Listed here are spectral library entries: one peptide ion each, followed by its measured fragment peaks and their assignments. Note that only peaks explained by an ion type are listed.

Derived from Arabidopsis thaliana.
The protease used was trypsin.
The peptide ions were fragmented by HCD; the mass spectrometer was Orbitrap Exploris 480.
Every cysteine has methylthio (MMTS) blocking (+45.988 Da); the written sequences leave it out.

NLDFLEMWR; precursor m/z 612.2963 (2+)
```
120.081;14 immonium F
175.119;9 y1
200.140;86 a2
211.108;10 b2-NH3
228.136;34 b2
343.162;11 b3
344.172;7 y2-NH3
492.239;21 y3
621.283;28 y4
717.347;6 y5-NH3
734.369;29 y5
881.436;44 y6
996.464;100 y7
```
How sure: 99%